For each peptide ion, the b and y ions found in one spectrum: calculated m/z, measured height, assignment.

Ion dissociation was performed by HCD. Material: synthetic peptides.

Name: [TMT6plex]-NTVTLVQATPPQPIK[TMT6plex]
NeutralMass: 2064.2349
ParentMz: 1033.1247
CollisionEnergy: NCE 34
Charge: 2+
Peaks
m/z = 344.213 y = 8 ion = b(1) | m/z = 376.276 y = 31 ion = y(1) | m/z = 445.261 y = 17 ion = b(2) | m/z = 489.360 y = 2 ion = y(2) |
m/z = 505.316 y = 4 ion = y(7)^2+ | m/z = 544.329 y = 21 ion = b(3) | m/z = 586.413 y = 55 ion = y(3) | m/z = 645.377 y = 31 ion = b(4) |
m/z = 714.471 y = 6 ion = y(4) | m/z = 758.461 y = 41 ion = b(5) | m/z = 811.524 y = 14 ion = y(5) | m/z = 857.529 y = 39 ion = b(6) |
m/z = 908.577 y = 100 ion = y(6) | m/z = 985.588 y = 21 ion = b(7) | m/z = 1009.624 y = 12 ion = y(7) | m/z = 1056.625 y = 19 ion = b(8) |
m/z = 1080.661 y = 7 ion = y(8) | m/z = 1157.673 y = 26 ion = b(9) | m/z = 1208.720 y = 6 ion = y(9) | m/z = 1307.788 y = 3 ion = y(10) |
m/z = 1521.920 y = 2 ion = y(12)
END

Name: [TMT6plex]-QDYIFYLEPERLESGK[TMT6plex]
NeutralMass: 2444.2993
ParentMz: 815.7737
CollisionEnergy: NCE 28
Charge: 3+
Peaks
m/z = 358.229 y = 12 ion = b(1) | m/z = 376.276 y = 23 ion = y(1) | m/z = 433.297 y = 6 ion = y(2) | m/z = 459.782 y = 25 ion = y(6)^2+ |
m/z = 473.256 y = 49 ion = b(2) | m/z = 520.329 y = 20 ion = y(3) | m/z = 572.830 y = 100 ion = y(8)^2+ | m/z = 636.319 y = 5 ion = b(3) |
m/z = 637.351 y = 8 ion = y(9)^2+ | m/z = 649.372 y = 6 ion = y(4) | m/z = 693.893 y = 7 ion = y(10)^2+ | m/z = 749.403 y = 18 ion = b(4) |
m/z = 762.456 y = 14 ion = y(5) | m/z = 775.425 y = 12 ion = y(11)^2+ | m/z = 842.433 y = 10 ion = b(11)^2+ | m/z = 848.959 y = 17 ion = y(12)^2+ |
m/z = 896.472 y = 16 ion = b(5) | m/z = 905.501 y = 10 ion = y(13)^2+ | m/z = 963.496 y = 18 ion = b(13)^2+ | m/z = 987.033 y = 46 ion = y(14)^2+ |
m/z = 1044.546 y = 14 ion = y(15)^2+ | m/z = 1059.535 y = 10 ion = b(6) | m/z = 1301.661 y = 17 ion = b(8)
END

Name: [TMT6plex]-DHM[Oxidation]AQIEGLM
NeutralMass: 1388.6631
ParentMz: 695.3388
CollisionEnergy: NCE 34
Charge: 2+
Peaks
m/z = 150.058 y = 11 ion = y(1) | m/z = 263.142 y = 5 ion = y(2) | m/z = 345.197 y = 16 ion = b(1) | m/z = 414.697 y = 100 ion = b(5)^2+ |
m/z = 471.239 y = 11 ion = b(6)^2+ | m/z = 482.256 y = 20 ion = b(2) | m/z = 535.761 y = 7 ion = b(7)^2+ | m/z = 564.271 y = 10 ion = b(8)^2+ |
m/z = 629.291 y = 6 ion = b(3) | m/z = 700.329 y = 12 ion = b(4) | m/z = 828.387 y = 10 ion = b(5) | m/z = 941.471 y = 2 ion = b(6) |
m/z = 1127.535 y = 1 ion = b(8)
END

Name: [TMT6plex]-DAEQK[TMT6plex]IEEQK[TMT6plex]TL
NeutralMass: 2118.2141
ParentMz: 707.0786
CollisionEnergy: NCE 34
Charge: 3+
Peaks
m/z = 132.102 y = 2 ion = y(1) | m/z = 233.150 y = 3 ion = y(2) | m/z = 345.197 y = 100 ion = b(1) | m/z = 416.234 y = 25 ion = b(2) |
m/z = 515.800 y = 75 ion = b(5)^2+ | m/z = 545.277 y = 45 ion = b(3) | m/z = 572.342 y = 44 ion = b(6)^2+ | m/z = 590.407 y = 25 ion = y(3) |
m/z = 636.864 y = 56 ion = b(7)^2+ | m/z = 673.335 y = 17 ion = b(4) | m/z = 718.466 y = 27 ion = y(4) | m/z = 723.950 y = 13 ion = y(8)^2+ |
m/z = 765.414 y = 17 ion = b(9)^2+ | m/z = 787.980 y = 19 ion = y(9)^2+ | m/z = 847.509 y = 22 ion = y(5) | m/z = 852.501 y = 9 ion = y(10)^2+ |
m/z = 888.019 y = 30 ion = y(11)^2+ | m/z = 976.551 y = 24 ion = y(6) | m/z = 1030.593 y = 5 ion = b(5) | m/z = 1089.635 y = 14 ion = y(7) |
m/z = 1143.677 y = 3 ion = b(6) | m/z = 1272.720 y = 3 ion = b(7) | m/z = 1401.763 y = 3 ion = b(8) | m/z = 1529.821 y = 1 ion = b(9)
END

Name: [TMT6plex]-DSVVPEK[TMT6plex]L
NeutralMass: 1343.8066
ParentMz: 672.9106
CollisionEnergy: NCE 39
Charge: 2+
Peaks
m/z = 345.197 y = 48 ion = b(1) | m/z = 358.231 y = 2 ion = y(4)^2+ | m/z = 432.229 y = 66 ion = b(2) | m/z = 489.360 y = 29 ion = y(2) |
m/z = 531.298 y = 100 ion = b(3) | m/z = 607.363 y = 7 ion = b(7)^2+ | m/z = 618.402 y = 5 ion = y(3) | m/z = 630.366 y = 69 ion = b(4) |
m/z = 715.455 y = 91 ion = y(4) | m/z = 727.419 y = 2 ion = b(5) | m/z = 814.524 y = 14 ion = y(5) | m/z = 856.461 y = 5 ion = b(6) |
m/z = 913.592 y = 2 ion = y(6) | m/z = 1000.624 y = 6 ion = y(7)
END

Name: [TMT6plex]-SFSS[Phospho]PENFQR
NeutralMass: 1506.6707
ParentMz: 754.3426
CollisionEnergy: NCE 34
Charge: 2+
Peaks
m/z = 175.119 y = 56 ion = y(1) | m/z = 303.178 y = 12 ion = y(2) | m/z = 317.202 y = 52 ion = b(1) | m/z = 450.246 y = 12 ion = y(3) |
m/z = 464.271 y = 40 ion = b(2) | m/z = 479.195 y = 2 ion = y(7)^2+ | m/z = 551.303 y = 19 ion = b(3) | m/z = 564.289 y = 38 ion = y(4) |
m/z = 693.331 y = 3 ion = y(5) | m/z = 718.301 y = 1 ion = b(4) | m/z = 790.384 y = 100 ion = y(6) | m/z = 944.396 y = 3 ion = b(6) |
m/z = 1058.439 y = 3 ion = b(7) | m/z = 1205.508 y = 2 ion = b(8)
END

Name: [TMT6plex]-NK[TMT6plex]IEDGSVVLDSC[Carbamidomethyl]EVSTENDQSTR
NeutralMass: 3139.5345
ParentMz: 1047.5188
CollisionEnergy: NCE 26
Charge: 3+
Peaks
m/z = 175.119 y = 3 ion = y(1) | m/z = 363.199 y = 7 ion = y(3) | m/z = 472.302 y = 6 ion = b(4)^2+ | m/z = 491.257 y = 18 ion = y(4) |
m/z = 529.816 y = 62 ion = b(5)^2+ | m/z = 601.843 y = 11 ion = b(7)^2+ | m/z = 606.284 y = 4 ion = y(5) | m/z = 651.377 y = 38 ion = b(8)^2+ |
m/z = 700.911 y = 78 ion = b(9)^2+ | m/z = 720.327 y = 16 ion = y(6) | m/z = 757.453 y = 60 ion = b(10)^2+ | m/z = 814.967 y = 100 ion = b(11)^2+ |
m/z = 849.370 y = 9 ion = y(7) | m/z = 858.483 y = 21 ion = b(12)^2+ | m/z = 870.871 y = 5 ion = y(15)^2+ | m/z = 920.405 y = 3 ion = y(16)^2+ |
m/z = 938.498 y = 16 ion = b(13)^2+ | m/z = 950.417 y = 20 ion = y(8) | m/z = 1003.019 y = 51 ion = b(14)^2+ | m/z = 1037.449 y = 57 ion = y(9) |
m/z = 1052.553 y = 64 ion = b(15)^2+ | m/z = 1096.069 y = 6 ion = b(16)^2+ | m/z = 1136.518 y = 20 ion = y(10) | m/z = 1146.593 y = 6 ion = b(17)^2+ |
m/z = 1265.560 y = 10 ion = y(11) | m/z = 1325.650 y = 7 ion = b(20)^2+ | m/z = 1425.591 y = 7 ion = y(12) | m/z = 1512.623 y = 14 ion = y(13) |
m/z = 1627.650 y = 6 ion = y(14)
END

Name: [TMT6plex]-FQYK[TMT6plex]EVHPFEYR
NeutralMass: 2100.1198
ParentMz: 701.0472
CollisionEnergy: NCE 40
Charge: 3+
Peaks
m/z = 175.119 y = 89 ion = y(1) | m/z = 338.182 y = 100 ion = y(2) | m/z = 377.239 y = 27 ion = b(1) | m/z = 467.225 y = 9 ion = y(3) |
m/z = 505.297 y = 42 ion = b(2) | m/z = 513.313 y = 17 ion = b(4)^2+ | m/z = 577.834 y = 96 ion = b(5)^2+ | m/z = 614.293 y = 10 ion = y(4) |
m/z = 627.368 y = 58 ion = b(6)^2+ | m/z = 695.898 y = 37 ion = b(7)^2+ | m/z = 711.346 y = 93 ion = y(5) | m/z = 717.391 y = 8 ion = y(9)^2+ |
m/z = 744.424 y = 4 ion = b(8)^2+ | m/z = 798.922 y = 7 ion = y(10)^2+ | m/z = 817.958 y = 3 ion = b(9)^2+ | m/z = 848.405 y = 32 ion = y(6) |
m/z = 862.952 y = 6 ion = y(11)^2+ | m/z = 882.480 y = 6 ion = b(10)^2+ | m/z = 947.473 y = 20 ion = y(7) | m/z = 964.011 y = 8 ion = b(11)^2+ |
m/z = 1076.516 y = 19 ion = y(8) | m/z = 1154.661 y = 17 ion = b(5) | m/z = 1253.729 y = 5 ion = b(6) | m/z = 1433.774 y = 5 ion = y(9)
END

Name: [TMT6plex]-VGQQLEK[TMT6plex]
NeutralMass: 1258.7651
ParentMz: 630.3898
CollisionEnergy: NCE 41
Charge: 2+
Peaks
m/z = 329.239 y = 74 ion = b(1) | m/z = 376.276 y = 100 ion = y(1) | m/z = 386.260 y = 40 ion = b(2) | m/z = 505.318 y = 43 ion = y(2) |
m/z = 514.319 y = 55 ion = b(3) | m/z = 618.402 y = 50 ion = y(3) | m/z = 642.377 y = 69 ion = b(4) | m/z = 746.461 y = 40 ion = y(4) |
m/z = 755.461 y = 21 ion = b(5) | m/z = 884.504 y = 38 ion = b(6) | m/z = 931.541 y = 99 ion = y(6)
END

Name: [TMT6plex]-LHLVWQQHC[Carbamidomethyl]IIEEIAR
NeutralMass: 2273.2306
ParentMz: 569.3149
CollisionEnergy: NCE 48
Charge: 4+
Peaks
m/z = 175.119 y = 32 ion = y(1) | m/z = 240.660 y = 22 ion = b(2)^2+ | m/z = 246.156 y = 7 ion = y(2) | m/z = 297.202 y = 10 ion = b(3)^2+ |
m/z = 343.254 y = 85 ion = b(1) | m/z = 346.736 y = 3 ion = b(4)^2+ | m/z = 359.240 y = 14 ion = y(3) | m/z = 439.776 y = 3 ion = b(5)^2+ |
m/z = 480.313 y = 100 ion = b(2) | m/z = 488.283 y = 13 ion = y(4) | m/z = 503.805 y = 5 ion = b(6)^2+ | m/z = 567.835 y = 2 ion = b(7)^2+ |
m/z = 593.397 y = 23 ion = b(3) | m/z = 617.325 y = 14 ion = y(5) | m/z = 692.466 y = 16 ion = b(4) | m/z = 730.409 y = 14 ion = y(6) |
m/z = 843.493 y = 7 ion = y(7) | m/z = 878.545 y = 2 ion = b(5) | m/z = 1003.524 y = 8 ion = y(8) | m/z = 1006.604 y = 2 ion = b(6) |
m/z = 1134.662 y = 1 ion = b(7) | m/z = 1140.583 y = 3 ion = y(9)
END

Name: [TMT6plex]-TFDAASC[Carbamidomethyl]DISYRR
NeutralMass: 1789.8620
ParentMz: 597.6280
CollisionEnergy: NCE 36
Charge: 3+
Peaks
m/z = 175.119 y = 58 ion = y(1) | m/z = 247.645 y = 2 ion = y(3)^2+ | m/z = 291.161 y = 8 ion = y(4)^2+ | m/z = 331.218 y = 13 ion = b(1) |
m/z = 347.703 y = 100 ion = y(5)^2+ | m/z = 405.217 y = 7 ion = y(6)^2+ | m/z = 478.286 y = 9 ion = b(2) | m/z = 485.232 y = 6 ion = y(7)^2+ |
m/z = 494.283 y = 3 ion = y(3) | m/z = 528.748 y = 8 ion = y(8)^2+ | m/z = 581.315 y = 13 ion = y(4) | m/z = 593.313 y = 77 ion = b(3) |
m/z = 599.785 y = 58 ion = y(10)^2+ | m/z = 657.299 y = 4 ion = y(11)^2+ | m/z = 664.350 y = 55 ion = b(4) | m/z = 694.399 y = 10 ion = y(5) |
m/z = 730.832 y = 11 ion = y(12)^2+ | m/z = 735.387 y = 41 ion = b(5) | m/z = 808.882 y = 19 ion = b(12)^2+ | m/z = 822.419 y = 18 ion = b(6) |
m/z = 969.457 y = 3 ion = y(7) | m/z = 982.450 y = 3 ion = b(7) | m/z = 1056.489 y = 3 ion = y(8) | m/z = 1097.477 y = 43 ion = b(8) |
m/z = 1210.561 y = 2 ion = b(9) | m/z = 1297.593 y = 3 ion = b(10)
END

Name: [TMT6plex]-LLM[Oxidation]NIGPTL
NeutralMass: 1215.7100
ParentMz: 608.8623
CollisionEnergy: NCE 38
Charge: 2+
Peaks
m/z = 132.102 y = 4 ion = y(1) | m/z = 233.150 y = 22 ion = y(2) | m/z = 330.202 y = 41 ion = y(3) | m/z = 343.254 y = 23 ion = b(1) |
m/z = 387.224 y = 14 ion = y(4) | m/z = 456.338 y = 44 ion = b(2) | m/z = 603.374 y = 45 ion = b(3) | m/z = 717.417 y = 100 ion = b(4) |
m/z = 830.501 y = 33 ion = b(5) | m/z = 887.522 y = 42 ion = b(6) | m/z = 1085.623 y = 2 ion = b(8)
END

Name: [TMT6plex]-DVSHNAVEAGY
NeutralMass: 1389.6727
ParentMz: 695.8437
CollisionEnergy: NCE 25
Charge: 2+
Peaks
m/z = 182.081 y = 5 ion = y(1) | m/z = 239.103 y = 6 ion = y(2) | m/z = 310.140 y = 3 ion = y(3) | m/z = 345.197 y = 10 ion = b(1) |
m/z = 391.703 y = 23 ion = b(5)^2+ | m/z = 427.222 y = 81 ion = b(6)^2+ | m/z = 439.182 y = 6 ion = y(4) | m/z = 444.266 y = 2 ion = b(2) |
m/z = 476.756 y = 51 ion = b(7)^2+ | m/z = 531.298 y = 3 ion = b(3) | m/z = 538.251 y = 3 ion = y(5) | m/z = 541.277 y = 100 ion = b(8)^2+ |
m/z = 576.796 y = 67 ion = b(9)^2+ | m/z = 605.307 y = 49 ion = b(10)^2+ | m/z = 609.288 y = 1 ion = y(6) | m/z = 668.357 y = 11 ion = b(4) |
m/z = 782.399 y = 5 ion = b(5) | m/z = 853.437 y = 8 ion = b(6) | m/z = 952.505 y = 10 ion = b(7) | m/z = 1046.490 y = 3 ion = y(10) |
m/z = 1081.548 y = 2 ion = b(8)
END